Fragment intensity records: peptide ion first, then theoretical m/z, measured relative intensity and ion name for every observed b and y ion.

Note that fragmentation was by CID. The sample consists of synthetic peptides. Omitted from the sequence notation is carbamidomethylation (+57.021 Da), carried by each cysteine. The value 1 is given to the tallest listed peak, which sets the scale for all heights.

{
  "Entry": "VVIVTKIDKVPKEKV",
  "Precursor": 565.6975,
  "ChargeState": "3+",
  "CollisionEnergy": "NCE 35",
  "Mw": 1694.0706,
  "data": {"199.144": [0.05, "b2+"], "300.689": [0.02, "y5++"], "312.228": [0.02, "b3+"], "350.224": [0.01, "y6++"], "414.271": [0.05, "y7++"], "471.785": [0.04, "y8++"], "498.826": [0.05, "b9++"], "512.344": [0.01, "b5+"], "528.327": [0.02, "y9++"], "548.360": [0.08, "b10++"], "592.374": [0.02, "y10++"], "600.372": [0.14, "y5+"], "642.898": [0.06, "y11++"], "692.432": [0.24, "y12++"], "699.440": [0.04, "y6+"], "725.456": [0.01, "b13++"], "748.974": [1.00, "y13++"], "789.503": [0.06, "b14++"], "798.508": [0.16, "y14++"], "827.535": [0.03, "y7+"], "868.550": [0.02, "b8+"], "942.562": [0.01, "y8+"]}
}

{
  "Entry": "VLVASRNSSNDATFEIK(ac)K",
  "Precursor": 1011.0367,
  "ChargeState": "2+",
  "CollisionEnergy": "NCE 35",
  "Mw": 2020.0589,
  "data": {"317.218": [0.21, "y2+"], "383.265": [0.02, "b4+"], "430.302": [0.18, "y3+"], "470.297": [0.01, "b5+"], "514.778": [0.01, "b10++"], "554.288": [0.01, "y9++"], "559.345": [0.08, "y4+"], "572.291": [0.01, "b11++"], "607.810": [0.02, "b12++"], "626.398": [0.06, "b6+"], "641.320": [0.03, "y11++"], "658.334": [0.04, "b13++"], "698.341": [0.02, "y12++"], "706.413": [0.20, "y5+"], "731.868": [0.03, "b14++"], "740.441": [0.08, "b7+"], "796.389": [0.05, "b15++"], "807.461": [0.16, "y6+"], "819.908": [0.03, "y14++"], "827.473": [0.08, "b8+"], "855.426": [0.07, "y15++"], "878.498": [0.54, "y7+"], "904.961": [0.08, "y16++"], "914.505": [0.06, "b9+"], "937.984": [0.03, "b17++"], "961.503": [0.04, "y17++"], "993.525": [0.60, "y8+"], "1028.548": [0.08, "b10+"], "1107.568": [0.05, "y9+"], "1143.575": [1.00, "b11+"], "1194.600": [0.04, "y10+"], "1214.612": [0.22, "b12+"], "1281.632": [0.07, "y11+"], "1315.660": [0.26, "b13+"], "1395.675": [0.07, "y12+"], "1462.729": [0.27, "b14+"], "1591.771": [0.40, "b15+"], "1638.808": [0.02, "y14+"], "1704.855": [0.51, "b16+"], "1808.914": [0.02, "y16+"], "1874.961": [0.11, "b17+"]}
}

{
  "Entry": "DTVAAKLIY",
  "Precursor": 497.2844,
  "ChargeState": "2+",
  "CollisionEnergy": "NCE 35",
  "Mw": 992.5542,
  "data": {"182.081": [0.36, "y1+"], "217.082": [0.07, "b2+"], "295.165": [0.05, "y2+"], "316.150": [0.09, "b3+"], "387.187": [0.10, "b4+"], "389.247": [0.11, "y7++"], "406.747": [0.09, "b8++"], "408.249": [0.02, "y3+"], "439.771": [0.04, "y8++"], "458.225": [0.08, "b5+"], "536.344": [0.10, "y4+"], "586.320": [0.03, "b6+"], "607.381": [0.19, "y5+"], "678.419": [0.50, "y6+"], "699.404": [0.11, "b7+"], "777.487": [0.21, "y7+"], "812.488": [1.00, "b8+"]}
}

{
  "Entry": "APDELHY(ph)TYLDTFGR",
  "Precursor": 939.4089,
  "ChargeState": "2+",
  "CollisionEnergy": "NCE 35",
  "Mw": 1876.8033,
  "data": {"284.124": [0.02, "b3+"], "379.209": [0.05, "y3+"], "413.167": [0.07, "b4+"], "436.219": [0.04, "y7++"], "453.673": [0.02, "b7++"], "480.257": [0.66, "y4+"], "504.197": [0.06, "b8++"], "526.251": [0.04, "b5+"], "585.729": [0.02, "b9++"], "595.283": [0.33, "y5+"], "608.258": [0.02, "y9++"], "642.271": [0.02, "b10++"], "663.310": [0.21, "b6+"], "676.787": [0.29, "y10++"], "699.784": [0.03, "b11++"], "708.367": [0.20, "y6+"], "733.329": [0.24, "y11++"], "750.308": [0.03, "b12++"], "797.851": [0.42, "y12++"], "823.842": [0.04, "b13++"], "852.353": [0.05, "b14++"], "855.364": [1.00, "y13++"], "871.431": [0.26, "y7+"], "903.890": [0.43, "y14++"], "906.339": [0.41, "b7+"], "972.479": [0.56, "y8+"], "1007.387": [0.10, "b8+"], "1170.450": [0.13, "b9+"], "1215.508": [0.60, "y9+"], "1283.534": [0.23, "b10+"], "1352.567": [0.56, "y10+"], "1398.561": [0.44, "b11+"], "1465.651": [0.13, "y11+"], "1499.609": [0.03, "b12+"], "1594.694": [0.05, "y12+"], "1646.677": [0.03, "b13+"], "1703.699": [0.04, "b14+"], "1709.721": [0.05, "y13+"]}
}

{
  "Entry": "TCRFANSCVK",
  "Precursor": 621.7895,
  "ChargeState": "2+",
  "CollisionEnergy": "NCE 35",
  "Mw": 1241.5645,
  "data": {"246.181": [0.13, "y2+"], "262.086": [0.08, "b2+"], "339.666": [0.03, "y6++"], "375.671": [0.06, "b6++"], "406.212": [0.11, "y3+"], "413.200": [0.03, "y7++"], "418.187": [0.21, "b3+"], "419.187": [0.22, "b7++"], "491.250": [0.17, "y8++"], "493.244": [0.27, "y4+"], "499.203": [0.11, "b8++"], "548.737": [0.17, "b9++"], "565.255": [0.19, "b4+"], "571.266": [0.29, "y9++"], "607.287": [0.78, "y5+"], "636.292": [0.17, "b5+"], "678.324": [0.14, "y6+"], "750.335": [0.32, "b6+"], "825.392": [0.27, "y7+"], "837.367": [0.24, "b7+"], "981.493": [0.11, "y8+"], "997.398": [0.59, "b8+"], "1096.466": [1.00, "b9+"]}
}

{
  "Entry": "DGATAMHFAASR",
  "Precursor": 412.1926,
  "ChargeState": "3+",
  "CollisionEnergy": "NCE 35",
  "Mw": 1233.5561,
  "data": {"173.056": [0.10, "b2+"], "244.093": [0.12, "b3+"], "276.150": [0.01, "y5++"], "333.188": [0.07, "y3+"], "345.140": [0.12, "b4+"], "404.225": [0.07, "y4+"], "445.719": [0.44, "y8++"], "451.695": [0.01, "b9++"], "487.213": [0.01, "b10++"], "496.243": [1.00, "y9++"], "531.761": [0.27, "y10++"], "551.294": [0.09, "y5+"], "560.272": [0.02, "y11++"]}
}